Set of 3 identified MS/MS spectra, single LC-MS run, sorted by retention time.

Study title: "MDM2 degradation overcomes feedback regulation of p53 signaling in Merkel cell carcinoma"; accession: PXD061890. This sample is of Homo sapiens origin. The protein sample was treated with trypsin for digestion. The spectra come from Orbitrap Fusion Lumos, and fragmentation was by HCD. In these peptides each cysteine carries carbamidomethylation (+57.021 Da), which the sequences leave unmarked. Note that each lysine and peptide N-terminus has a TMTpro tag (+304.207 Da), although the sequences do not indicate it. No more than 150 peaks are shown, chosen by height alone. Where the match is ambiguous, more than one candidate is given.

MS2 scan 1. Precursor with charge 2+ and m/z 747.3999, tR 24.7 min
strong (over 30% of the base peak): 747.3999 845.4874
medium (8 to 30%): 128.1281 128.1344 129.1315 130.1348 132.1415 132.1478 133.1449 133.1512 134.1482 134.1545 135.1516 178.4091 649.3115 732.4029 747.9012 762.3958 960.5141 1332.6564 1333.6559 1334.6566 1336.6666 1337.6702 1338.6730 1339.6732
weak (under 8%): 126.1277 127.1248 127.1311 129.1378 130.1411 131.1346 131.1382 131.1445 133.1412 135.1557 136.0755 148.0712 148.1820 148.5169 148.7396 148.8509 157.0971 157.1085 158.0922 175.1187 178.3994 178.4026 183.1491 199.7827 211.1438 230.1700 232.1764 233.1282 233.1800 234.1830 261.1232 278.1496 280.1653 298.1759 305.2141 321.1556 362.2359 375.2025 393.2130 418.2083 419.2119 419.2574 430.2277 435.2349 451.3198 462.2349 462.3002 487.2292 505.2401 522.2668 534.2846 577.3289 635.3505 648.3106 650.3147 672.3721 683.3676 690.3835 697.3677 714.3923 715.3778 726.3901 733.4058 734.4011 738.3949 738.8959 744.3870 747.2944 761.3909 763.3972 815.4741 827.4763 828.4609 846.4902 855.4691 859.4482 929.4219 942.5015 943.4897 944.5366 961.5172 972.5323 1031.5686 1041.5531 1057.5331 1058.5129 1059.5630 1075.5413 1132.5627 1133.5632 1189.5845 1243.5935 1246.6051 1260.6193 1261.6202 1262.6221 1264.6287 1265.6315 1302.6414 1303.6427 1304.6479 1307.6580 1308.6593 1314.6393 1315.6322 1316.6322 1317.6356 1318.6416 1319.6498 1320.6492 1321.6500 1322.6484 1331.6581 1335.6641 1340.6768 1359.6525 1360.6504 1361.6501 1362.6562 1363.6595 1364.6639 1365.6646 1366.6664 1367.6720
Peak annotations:
tag reporter: 126.1277
tag reporter: 127.1248
tag reporter: 127.1311
tag reporter: 128.1281
tag reporter: 128.1344
tag reporter: 129.1315
tag reporter: 129.1378
tag reporter: 130.1348
tag reporter: 130.1411
tag reporter: 131.1346
tag reporter: 131.1382
tag reporter: 131.1445
tag reporter: 132.1415
tag reporter: 132.1478
tag reporter: 133.1412
tag reporter: 133.1449
tag reporter: 133.1512
tag reporter: 134.1482
tag reporter: 134.1545
tag reporter: 135.1516
tag reporter: 135.1557
Imm-Y: 136.0755
y1-H2O: 157.1085
y1-NH3: 158.0922
y1: 175.1187
int(IP-CO): 183.1491
int(IP): 211.1438
int(PY-CO): 233.1282
int(PY): 261.1232
int(PLS-H2O): 280.1653
int(PLS): 298.1759
tag ion: 305.2141
y2-NH3: 321.1556
b1: 362.2359
y3-NH3: 418.2083
y3-NH3 iso1: 419.2119
b2: 419.2574
y3: 435.2349
y4-NH3: 505.2401
y4: 522.2668
b3: 534.2846
y5: 635.3505
b4: 649.3115
b4 iso1: 650.3147
y6-H2O: 714.3923
y6-NH3: 715.3778
y6: 732.4029
y6 iso1: 733.4058
a5: 734.4011
p-H2O²⁺: 738.3949
p-H2O²⁺ iso1: 738.8959
b5-H2O: 744.3870
p²⁺: 747.3999
p²⁺ iso1: 747.9012
b5: 762.3958
b5 iso1: 763.3972
y7-H2O: 827.4763
y7-NH3: 828.4609
y7: 845.4874
y7 iso1: 846.4902
b6: 859.4482
y8-H2O: 942.5015
y8-NH3: 943.4897
a7: 944.5366
y8: 960.5141
y8 iso1: 961.5172
b7: 972.5323
a8: 1031.5686
b8-H2O: 1041.5531
y9-H2O: 1057.5331
y9-NH3: 1058.5129
b8: 1059.5630
y9: 1075.5413
y10: 1132.5627
y10 iso1: 1133.5632
Best hit: GGDDIPLSPYR
Probability: 0.99
Modified residues: only the fixed ones
Intensity explained: 69%
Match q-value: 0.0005
Source protein: Filamin-B (FLNB, O75369)
Species: Homo sapiens

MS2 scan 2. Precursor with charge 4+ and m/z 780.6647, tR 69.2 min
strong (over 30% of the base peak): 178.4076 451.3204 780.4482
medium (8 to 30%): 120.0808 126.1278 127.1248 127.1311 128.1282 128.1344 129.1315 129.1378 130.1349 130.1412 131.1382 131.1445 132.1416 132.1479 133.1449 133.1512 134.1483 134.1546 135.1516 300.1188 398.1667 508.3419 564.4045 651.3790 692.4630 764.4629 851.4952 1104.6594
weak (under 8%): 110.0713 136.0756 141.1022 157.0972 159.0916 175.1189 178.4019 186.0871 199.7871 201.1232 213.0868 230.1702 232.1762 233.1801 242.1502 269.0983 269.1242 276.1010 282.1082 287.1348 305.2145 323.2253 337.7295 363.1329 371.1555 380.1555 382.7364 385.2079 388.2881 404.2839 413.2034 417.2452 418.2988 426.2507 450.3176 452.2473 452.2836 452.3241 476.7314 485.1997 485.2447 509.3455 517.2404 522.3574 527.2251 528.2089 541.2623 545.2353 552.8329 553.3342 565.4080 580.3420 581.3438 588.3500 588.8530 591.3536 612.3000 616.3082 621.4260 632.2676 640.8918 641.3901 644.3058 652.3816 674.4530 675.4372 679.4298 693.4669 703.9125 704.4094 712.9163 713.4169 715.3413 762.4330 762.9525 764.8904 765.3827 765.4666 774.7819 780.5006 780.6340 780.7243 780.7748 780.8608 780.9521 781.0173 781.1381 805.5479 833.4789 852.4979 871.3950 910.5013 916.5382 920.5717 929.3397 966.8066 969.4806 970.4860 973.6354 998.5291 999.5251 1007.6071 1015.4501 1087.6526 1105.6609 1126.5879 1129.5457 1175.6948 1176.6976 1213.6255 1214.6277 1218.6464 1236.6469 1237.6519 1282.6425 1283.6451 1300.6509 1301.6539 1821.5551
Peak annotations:
Imm-F: 120.0808
tag reporter: 126.1278
tag reporter: 127.1248
tag reporter: 127.1311
tag reporter: 128.1282
tag reporter: 128.1344
tag reporter: 129.1315
tag reporter: 129.1378
tag reporter: 130.1349
tag reporter: 130.1412
tag reporter: 131.1382
tag reporter: 131.1445
tag reporter: 132.1416
tag reporter: 132.1479
tag reporter: 133.1449
tag reporter: 133.1512
tag reporter: 134.1483
tag reporter: 134.1546
tag reporter: 135.1516
int(GQ): 186.0871
int(LS): 201.1232
int(PN(+0.98)): 213.0868
int(IQ): 242.1502
int(M(+15.99)Q): 276.1010
int(SPN(+0.98)-H2O): 282.1082
int(SPN(+0.98)): 300.1188
tag ion: 305.2145
int(SM(+15.99)Q): 363.1329
int(APSD): 371.1555
int(PN(+0.98)GQ): 398.1667
int(PSDI): 413.2034
y1: 451.3204
b1: 452.2836
y1 iso1: 452.3241
int(PSDIQ): 541.2623
int(PN(+0.98)GQF): 545.2353
y7²⁺: 552.8329
y7²⁺ iso1: 553.3342
y2: 564.4045
y2 iso1: 565.4080
b2: 580.3420
b2 iso1: 581.3438
y8²⁺: 588.3500
y8²⁺ iso1: 588.8530
int(PN(+0.98)GQFV): 644.3058
b3: 651.3790
b3 iso1: 652.3816
y3-H2O: 674.4530
y3-NH3: 675.4372
y3: 692.4630
y3 iso1: 693.4669
b4: 764.4629
b4 iso1: 765.4666
y4: 805.5479
b5-H2O: 833.4789
b5: 851.4952
b5 iso1: 852.4979
y5: 920.5717
b6: 998.5291
b6 iso1: 999.5251
y6: 1007.6071
y7: 1104.6594
y7 iso1: 1105.6609
b7: 1126.5879
y8: 1175.6948
y8 iso1: 1176.6976
b8: 1213.6255
b8 iso1: 1214.6277
b9-CH4SO: 1236.6469
b9-CH4SO iso1: 1237.6519
b9-H2O: 1282.6425
b9-H2O iso1: 1283.6451
b9: 1300.6509
b9 iso1: 1301.6539
Best hit: FQALSM(+15.99)QSSPN(+0.98)GQFVAPSDIQLK picked at isotope +1
Probability: 0.85
Alternative assignments: FQALSM(+15.99)QSSPNGQ(+0.98)FVAPSDIQLK picked at isotope +1 (0.05)
Modified residues: oxidation on M6 and deamidation on N11
Intensity explained: 63%
Source protein: Zinc finger MYM-type protein 2 (ZMYM2, Q9UBW7)
Species: Homo sapiens

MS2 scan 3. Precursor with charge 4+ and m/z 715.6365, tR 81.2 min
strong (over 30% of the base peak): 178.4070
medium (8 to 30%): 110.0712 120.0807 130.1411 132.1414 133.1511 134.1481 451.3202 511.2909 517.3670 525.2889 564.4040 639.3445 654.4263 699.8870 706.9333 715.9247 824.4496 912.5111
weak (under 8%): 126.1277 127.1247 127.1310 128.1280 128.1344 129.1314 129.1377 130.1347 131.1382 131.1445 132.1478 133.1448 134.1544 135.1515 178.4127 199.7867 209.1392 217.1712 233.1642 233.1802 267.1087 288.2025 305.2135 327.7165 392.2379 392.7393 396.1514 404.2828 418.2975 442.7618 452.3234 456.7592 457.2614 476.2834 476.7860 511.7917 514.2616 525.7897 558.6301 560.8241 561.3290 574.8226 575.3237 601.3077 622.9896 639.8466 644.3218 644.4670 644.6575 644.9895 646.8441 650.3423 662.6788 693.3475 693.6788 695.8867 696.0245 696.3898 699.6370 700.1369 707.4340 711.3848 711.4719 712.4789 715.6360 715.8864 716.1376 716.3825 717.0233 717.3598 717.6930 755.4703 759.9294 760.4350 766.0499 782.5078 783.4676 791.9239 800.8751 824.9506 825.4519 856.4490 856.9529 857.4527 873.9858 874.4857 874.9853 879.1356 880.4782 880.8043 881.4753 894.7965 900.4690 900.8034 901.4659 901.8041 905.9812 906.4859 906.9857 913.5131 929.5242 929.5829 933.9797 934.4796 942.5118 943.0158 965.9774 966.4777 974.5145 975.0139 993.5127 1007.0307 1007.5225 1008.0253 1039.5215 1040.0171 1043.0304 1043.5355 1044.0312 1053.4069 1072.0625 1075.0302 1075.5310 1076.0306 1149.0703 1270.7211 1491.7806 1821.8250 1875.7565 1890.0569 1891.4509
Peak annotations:
Imm-H: 110.0712
Imm-F: 120.0807
tag reporter: 126.1277
tag reporter: 127.1247
tag reporter: 127.1310
tag reporter: 128.1280
tag reporter: 128.1344
tag reporter: 129.1314
tag reporter: 129.1377
tag reporter: 130.1347
tag reporter: 130.1411
tag reporter: 131.1382
tag reporter: 131.1445
tag reporter: 132.1414
tag reporter: 132.1478
tag reporter: 133.1448
tag reporter: 133.1511
tag reporter: 134.1481
tag reporter: 134.1544
tag reporter: 135.1515
tag ion: 305.2135
b3²⁺: 327.7165
b4²⁺: 392.2379
b4²⁺ iso1: 392.7393
int(HEE): 396.1514
b1: 404.2828
y1: 451.3202
y1 iso1: 452.3234
b5²⁺: 456.7592
b5²⁺ iso1: 457.2614
b2: 517.3670
b6²⁺: 525.2889
b6²⁺ iso1: 525.7897
y2: 564.4040
b7²⁺: 574.8226
b7²⁺ iso1: 575.3237
b12³⁺: 601.3077
b8²⁺: 639.3445
b8²⁺ iso1: 639.8466
b13³⁺: 644.3218
b13³⁺ iso1: 644.6575
b13³⁺ iso2: 644.9895
b3: 654.4263
b14³⁺: 693.3475
b9²⁺: 695.8867
b9²⁺ iso1: 696.3898
p-CH4SO⁴⁺: 699.6370
p-CH4SO⁴⁺ iso1: 699.8870
p-CH4SO⁴⁺ iso2: 700.1369
p-NH3⁴⁺: 711.3848
y3: 711.4719
y3 iso1: 712.4789
p⁴⁺: 715.6360
p⁴⁺ iso1: 715.8864
p⁴⁺ iso2: 716.1376
p⁴⁺ iso3: 716.3825
a4: 755.4703
y10-CH4SO²⁺: 759.9294
y10-CH4SO²⁺ iso1: 760.4350
b16³⁺: 766.0499
y4: 782.5078
b4: 783.4676
y10²⁺: 791.9239
y11-CH4SO²⁺: 824.4496
y11-CH4SO²⁺ iso1: 824.9506
y11-CH4SO²⁺ iso2: 825.4519
y11²⁺: 856.4490
y11²⁺ iso1: 856.9529
y11²⁺ iso2: 857.4527
y12-CH4SO²⁺: 873.9858
y12-CH4SO²⁺ iso1: 874.4857
y12-CH4SO²⁺ iso2: 874.9853
b12²⁺: 901.4659
y12²⁺: 905.9812
y12²⁺ iso1: 906.4859
y12²⁺ iso2: 906.9857
b5: 912.5111
b5 iso1: 913.5131
y5: 929.5829
y13-CH4SO²⁺: 942.5118
y13-CH4SO²⁺ iso1: 943.0158
b13²⁺: 965.9774
b13²⁺ iso1: 966.4777
y13²⁺: 974.5145
y13²⁺ iso1: 975.0139
b14²⁺: 1039.5215
b14²⁺ iso1: 1040.0171
b15²⁺: 1075.0302
b15²⁺ iso1: 1075.5310
b15²⁺ iso2: 1076.0306
Best hit: VLHEEHVELLM(+15.99)EEFAFLK plus a sodium ion in place of a proton (+21.982 Da), site not determined
Probability: 0.90
Source protein: Biliverdin reductase A (BLVRA, P53004)
Species: Homo sapiens